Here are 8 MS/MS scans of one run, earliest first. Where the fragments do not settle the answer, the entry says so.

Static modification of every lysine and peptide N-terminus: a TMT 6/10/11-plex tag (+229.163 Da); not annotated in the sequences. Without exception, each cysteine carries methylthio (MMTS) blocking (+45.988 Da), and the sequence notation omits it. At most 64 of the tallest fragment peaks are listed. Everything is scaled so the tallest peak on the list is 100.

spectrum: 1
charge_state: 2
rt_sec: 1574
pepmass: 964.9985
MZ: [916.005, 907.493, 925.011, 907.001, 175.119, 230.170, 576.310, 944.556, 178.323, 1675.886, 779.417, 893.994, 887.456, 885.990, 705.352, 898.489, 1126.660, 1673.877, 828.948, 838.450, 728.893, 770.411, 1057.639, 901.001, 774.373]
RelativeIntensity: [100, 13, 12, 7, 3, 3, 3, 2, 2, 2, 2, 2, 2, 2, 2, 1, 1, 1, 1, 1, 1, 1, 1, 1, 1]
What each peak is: 175.119 [y1 +R], 576.310 [y5], 705.352 [y6 +E], 944.556 [b4], 1057.639 [b5 +L], 774.373 [y7-H3PO4], 887.456 [y8-H3PO4], 1126.660 [b6-H3PO4], 728.893 [b9-H3PO4²⁺], 779.417 [b10-H3PO4²⁺], 828.948 [b11-H3PO4²⁺], 916.005 [parent-H3PO4²⁺], 230.170 [whole tag]
Leading candidate: NNKELS[+79.9663]ESNTVR, confident
Calculated mass: 1927.9770 Da
Share of listed intensity explained: 73%
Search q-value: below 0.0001
From protein: Titin (Ttn, A2ASS6)

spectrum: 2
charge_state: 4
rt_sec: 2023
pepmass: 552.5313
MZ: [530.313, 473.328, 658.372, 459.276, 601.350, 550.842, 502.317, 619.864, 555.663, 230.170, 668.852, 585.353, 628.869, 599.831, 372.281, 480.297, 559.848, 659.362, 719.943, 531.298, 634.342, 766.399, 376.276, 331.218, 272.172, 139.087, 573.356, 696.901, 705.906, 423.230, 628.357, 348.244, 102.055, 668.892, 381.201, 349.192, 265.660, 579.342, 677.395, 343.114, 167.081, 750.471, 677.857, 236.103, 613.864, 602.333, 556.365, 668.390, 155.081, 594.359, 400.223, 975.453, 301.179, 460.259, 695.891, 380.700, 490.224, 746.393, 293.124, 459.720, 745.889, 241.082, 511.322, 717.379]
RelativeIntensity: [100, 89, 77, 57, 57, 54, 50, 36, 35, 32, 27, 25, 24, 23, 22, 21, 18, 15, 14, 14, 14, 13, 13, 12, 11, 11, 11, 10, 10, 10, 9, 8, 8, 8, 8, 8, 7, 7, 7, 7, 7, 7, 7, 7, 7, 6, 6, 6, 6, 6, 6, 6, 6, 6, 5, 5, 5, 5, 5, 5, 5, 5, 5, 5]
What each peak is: 376.276 [y1 +K], 473.328 [y2 +P], 599.831 [y8²⁺], 400.223 [y8³⁺], 331.218 [b1 +T], 459.276 [b2 +Q], 530.313 [b3 +A], 601.350 [b4 +A], 658.372 [b5 +G], 556.365 [y3-H3PO4], 750.471 [y5-H3PO4], 550.842 [y8-H3PO4²⁺], 634.342 [y9-H3PO4²⁺], 677.857 [y10-H3PO4²⁺], 502.317 [a3], 573.356 [a4], 155.081 [internal GP], 230.170 [whole tag]
Leading candidate: TQAAGPSS[+79.9663]PPRPPT[+79.9663]PK, probable; else TQAAGPS[+79.9663]SPPRPPT[+79.9663]PK, unlikely
Calculated mass: 2206.0954 Da
Share of listed intensity explained: 55%
From protein: DNA repair protein XRCC1 (Xrcc1, Q60596)

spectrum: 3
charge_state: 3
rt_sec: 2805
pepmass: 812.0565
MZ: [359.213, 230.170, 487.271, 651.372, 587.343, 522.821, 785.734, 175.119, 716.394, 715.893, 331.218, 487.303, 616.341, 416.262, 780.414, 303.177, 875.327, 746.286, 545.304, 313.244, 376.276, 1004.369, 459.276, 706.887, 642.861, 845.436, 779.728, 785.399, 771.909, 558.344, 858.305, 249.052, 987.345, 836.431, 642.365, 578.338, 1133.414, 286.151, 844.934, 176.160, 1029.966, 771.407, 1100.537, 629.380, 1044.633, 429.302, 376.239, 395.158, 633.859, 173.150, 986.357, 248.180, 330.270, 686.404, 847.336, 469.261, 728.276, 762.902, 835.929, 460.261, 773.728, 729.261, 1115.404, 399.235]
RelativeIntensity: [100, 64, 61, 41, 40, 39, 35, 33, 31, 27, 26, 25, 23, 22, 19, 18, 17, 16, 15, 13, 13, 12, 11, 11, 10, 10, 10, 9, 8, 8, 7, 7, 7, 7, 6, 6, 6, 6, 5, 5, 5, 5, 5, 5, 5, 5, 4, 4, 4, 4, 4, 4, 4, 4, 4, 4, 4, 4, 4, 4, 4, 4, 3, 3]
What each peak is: 175.119 [y1 +R], 303.177 [y2 +Q], 416.262 [y3 +L], 545.304 [y4 +E], 616.341 [y5 +A], 487.303 [y6²⁺ +K], 359.213 [b1 +E], 487.271 [b2 +Q], 286.151 [y2-NH3], 399.235 [y3-NH3], 1029.966 [y14-NH3²⁺], 469.261 [b2-H2O], 331.218 [a1], 459.276 [a2], 558.344 [internal KAE], 230.170 [whole tag]
Leading candidate: EQYEEEQES[+79.9663]KAELQR, likely; else EQY[+79.9663]EEEQESKAELQR, unlikely
From protein: Myosin-2 (Myh2, G3UW82)

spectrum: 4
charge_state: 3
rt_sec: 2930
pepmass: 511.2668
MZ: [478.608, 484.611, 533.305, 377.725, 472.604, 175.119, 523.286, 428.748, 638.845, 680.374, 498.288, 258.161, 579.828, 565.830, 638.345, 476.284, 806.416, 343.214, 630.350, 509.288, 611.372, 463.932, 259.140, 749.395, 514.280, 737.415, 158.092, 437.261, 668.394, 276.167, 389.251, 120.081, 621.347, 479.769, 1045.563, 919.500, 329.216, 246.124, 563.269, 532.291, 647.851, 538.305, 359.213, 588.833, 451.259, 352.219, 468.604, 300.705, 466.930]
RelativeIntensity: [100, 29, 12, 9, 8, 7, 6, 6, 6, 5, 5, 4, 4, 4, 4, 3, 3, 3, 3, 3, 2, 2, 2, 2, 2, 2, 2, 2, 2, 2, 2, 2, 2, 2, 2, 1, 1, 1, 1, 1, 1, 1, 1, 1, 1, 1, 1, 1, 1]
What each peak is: 175.119 [y1 +R], 276.167 [y2 +T], 389.251 [y3 +I], 476.284 [y4 +S], 533.305 [y5 +G], 680.374 [y6 +F], 359.213 [b1 +E], 258.161 [b2²⁺ +R], 343.214 [b4²⁺ +LG], 158.092 [y1-NH3], 259.140 [y2-NH3], 749.395 [y7-H3PO4], 806.416 [y8-H3PO4], 919.500 [y9-H3PO4], 538.305 [y10-H3PO4²⁺], 498.288 [b2-NH3], 611.372 [b3-NH3], 668.394 [b4-NH3], 377.725 [b5-H3PO4²⁺], 451.259 [b6-H3PO4²⁺], 479.769 [b7-H3PO4²⁺], 1045.563 [b8-H3PO4], 523.286 [b8-H3PO4²⁺], 563.269 [b8-H2O²⁺], 579.828 [b9-H3PO4²⁺], 630.350 [b10-H3PO4²⁺], 478.608 [parent-H3PO4³⁺], 120.081 [imm F]
Leading candidate: ERLGS[+79.9663]FGSITR, confident
Calculated mass: 1530.7758 Da
Share of listed intensity explained: 70%
From protein: Filamin-C (Flnc, Q8VHX6)

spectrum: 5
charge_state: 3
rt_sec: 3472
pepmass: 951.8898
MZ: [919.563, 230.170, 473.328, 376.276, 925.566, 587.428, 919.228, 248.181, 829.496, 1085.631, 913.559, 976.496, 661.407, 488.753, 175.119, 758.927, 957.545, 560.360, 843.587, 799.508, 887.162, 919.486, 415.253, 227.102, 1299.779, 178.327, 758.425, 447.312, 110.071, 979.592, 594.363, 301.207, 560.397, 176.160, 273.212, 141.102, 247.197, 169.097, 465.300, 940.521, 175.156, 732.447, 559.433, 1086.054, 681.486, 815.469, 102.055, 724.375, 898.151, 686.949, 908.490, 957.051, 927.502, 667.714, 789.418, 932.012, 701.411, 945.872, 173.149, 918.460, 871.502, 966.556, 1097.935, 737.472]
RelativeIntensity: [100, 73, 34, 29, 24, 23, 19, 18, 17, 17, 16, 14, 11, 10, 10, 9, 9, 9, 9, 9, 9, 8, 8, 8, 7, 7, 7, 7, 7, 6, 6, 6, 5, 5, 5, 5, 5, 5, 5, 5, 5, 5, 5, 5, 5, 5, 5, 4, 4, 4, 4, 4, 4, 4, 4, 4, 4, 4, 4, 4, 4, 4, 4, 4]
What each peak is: 376.276 [y1 +K], 447.312 [y2 +A], 560.397 [y3 +L], 843.587 [y6 +AVI], 686.949 [y9²⁺ +GKD], 737.472 [y10²⁺ +T], 587.428 [b1 +K], 799.508 [b3 +PD], 957.051 [b12-H3PO4²⁺], 559.433 [a1], 919.228 [parent-H3PO4³⁺], 102.055 [imm E], 230.170 [whole tag], 957.545 [b12-H3PO4²⁺ isotope]
Leading candidate: KPDS[+79.9663]VSVETGKDAVILAK, possible; else KPDSVS[+79.9663]VETGKDAVILAK, unlikely; else KPDSVSVET[+79.9663]GKDAVILAK, unlikely
From protein: Myosin-binding protein C, fast-type (Mybpc2, Q5XKE0)

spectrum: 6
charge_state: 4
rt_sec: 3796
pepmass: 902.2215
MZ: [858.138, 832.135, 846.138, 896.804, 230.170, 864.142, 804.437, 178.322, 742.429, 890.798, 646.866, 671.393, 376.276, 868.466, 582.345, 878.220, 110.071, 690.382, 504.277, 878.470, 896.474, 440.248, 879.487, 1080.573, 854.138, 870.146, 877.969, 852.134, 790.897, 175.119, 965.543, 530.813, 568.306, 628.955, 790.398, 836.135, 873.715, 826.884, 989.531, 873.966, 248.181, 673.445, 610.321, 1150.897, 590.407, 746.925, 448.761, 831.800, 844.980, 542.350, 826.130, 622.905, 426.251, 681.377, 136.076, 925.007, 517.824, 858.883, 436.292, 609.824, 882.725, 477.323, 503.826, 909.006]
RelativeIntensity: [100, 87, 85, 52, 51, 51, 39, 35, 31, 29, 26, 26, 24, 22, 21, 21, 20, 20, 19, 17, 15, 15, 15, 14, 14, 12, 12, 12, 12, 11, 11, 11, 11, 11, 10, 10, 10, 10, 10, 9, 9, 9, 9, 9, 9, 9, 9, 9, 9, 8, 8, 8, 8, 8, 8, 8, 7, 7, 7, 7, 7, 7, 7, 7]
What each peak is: 376.276 [y1 +K], 477.323 [y2 +T], 590.407 [y3 +L], 542.350 [b3 +ALQ], 671.393 [b4 +E], 742.429 [b5 +A], 879.487 [b6 +H], 440.248 [b6²⁺], 504.277 [b7²⁺ +Q], 568.306 [b8²⁺ +Q], 790.398 [b12²⁺], 673.445 [y4-H3PO4], 989.531 [b7-H2O], 609.824 [b9-H2O²⁺], 610.321 [b9-NH3²⁺], 110.071 [imm H], 230.170 [whole tag], 790.897 [b12²⁺ isotope]
Leading candidate: ALQEAHQQTLDDLQAEEDKVNT[+79.9663]LTK, likely; else ALQEAHQQT[+79.9663]LDDLQAEEDKVNTLTK, unlikely

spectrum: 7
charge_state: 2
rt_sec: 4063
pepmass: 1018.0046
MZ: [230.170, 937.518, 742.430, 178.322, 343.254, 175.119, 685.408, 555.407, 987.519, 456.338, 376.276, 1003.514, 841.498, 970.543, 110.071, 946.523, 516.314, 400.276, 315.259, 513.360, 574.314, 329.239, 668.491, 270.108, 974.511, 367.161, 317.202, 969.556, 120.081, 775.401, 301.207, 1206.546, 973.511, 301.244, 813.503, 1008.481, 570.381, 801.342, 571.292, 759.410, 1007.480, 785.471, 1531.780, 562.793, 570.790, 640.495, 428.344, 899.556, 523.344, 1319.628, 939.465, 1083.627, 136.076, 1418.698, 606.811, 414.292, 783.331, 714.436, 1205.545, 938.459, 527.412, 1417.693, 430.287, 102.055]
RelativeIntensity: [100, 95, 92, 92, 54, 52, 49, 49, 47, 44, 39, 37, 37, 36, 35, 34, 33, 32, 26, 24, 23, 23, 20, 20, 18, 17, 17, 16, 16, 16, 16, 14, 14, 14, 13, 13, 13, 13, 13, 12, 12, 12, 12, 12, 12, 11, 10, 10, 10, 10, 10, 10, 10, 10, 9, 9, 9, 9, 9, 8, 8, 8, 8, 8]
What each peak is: 175.119 [y1 +R], 516.314 [y4 +LVE], 775.401 [y7 +GSD], 938.459 [y8 +Y], 343.254 [b1 +I], 456.338 [b2 +I], 555.407 [b3 +V], 668.491 [b4 +I], 1007.480 [y9-H3PO4], 315.259 [a1], 428.344 [a2], 527.412 [a3], 640.495 [a4], 102.055 [imm E], 136.076 [imm Y], 230.170 [whole tag], 939.465 [y8 isotope], 1008.481 [y9-H3PO4 isotope]
Leading candidate: IIVIM[+15.9949]DS[+79.9663]YGSDLVER, confident
Calculated mass: 2033.9948 Da
Share of listed intensity explained: 31%
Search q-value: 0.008
From protein: Long-chain-fatty-acid--CoA ligase 1 (Acsl1, P41216)

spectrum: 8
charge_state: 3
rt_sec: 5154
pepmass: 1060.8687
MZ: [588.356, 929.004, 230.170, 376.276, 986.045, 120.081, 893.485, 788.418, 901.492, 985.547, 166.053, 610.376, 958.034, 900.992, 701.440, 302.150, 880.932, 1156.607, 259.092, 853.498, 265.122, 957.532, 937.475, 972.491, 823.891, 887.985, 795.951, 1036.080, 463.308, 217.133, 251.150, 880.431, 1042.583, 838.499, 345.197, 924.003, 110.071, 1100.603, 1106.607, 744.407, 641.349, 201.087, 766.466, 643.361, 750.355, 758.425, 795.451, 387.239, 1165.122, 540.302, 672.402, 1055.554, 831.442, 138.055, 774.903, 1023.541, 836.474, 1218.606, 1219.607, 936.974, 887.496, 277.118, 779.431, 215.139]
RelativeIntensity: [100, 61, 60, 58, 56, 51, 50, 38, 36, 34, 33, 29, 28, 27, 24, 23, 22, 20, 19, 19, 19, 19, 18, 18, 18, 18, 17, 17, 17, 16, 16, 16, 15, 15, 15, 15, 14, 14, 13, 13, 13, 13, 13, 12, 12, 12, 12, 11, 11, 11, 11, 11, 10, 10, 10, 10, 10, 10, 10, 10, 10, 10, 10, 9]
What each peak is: 376.276 [y1 +K], 588.356 [y3 +PD], 701.440 [y4 +L], 838.499 [y5 +H], 540.302 [b2 +YF], 641.349 [b3 +T], 788.418 [b4 +F], 1218.606 [b8], 302.150 [internal PFG], 110.071 [imm H], 120.081 [imm F], 230.170 [whole tag], 1219.607 [b8 isotope]
Leading candidate: YFTFPFGEM[+15.9949]ALS[+79.9663]AEEALIHLPDK, probable
Calculated mass: 3179.5696 Da
Share of listed intensity explained: 31%
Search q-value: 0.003
From protein: Glycogen debranching enzyme (Agl, F8VPN4)

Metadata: Organism of origin: Mus musculus. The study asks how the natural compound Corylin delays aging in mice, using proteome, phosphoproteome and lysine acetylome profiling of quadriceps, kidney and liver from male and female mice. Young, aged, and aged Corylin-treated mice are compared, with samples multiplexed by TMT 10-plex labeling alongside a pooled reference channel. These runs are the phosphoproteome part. Recorded for this sample: strain: C57BL/6J; material: quadriceps muscle; extract: TiO2 phosphopeptide enrichment (acetyl-lysine flow-through); sex: male; mixed groups: young, aged, aged + Corylin, pooled reference. Digestion enzyme: trypsin. Spectra from Orbitrap Fusion Lumos.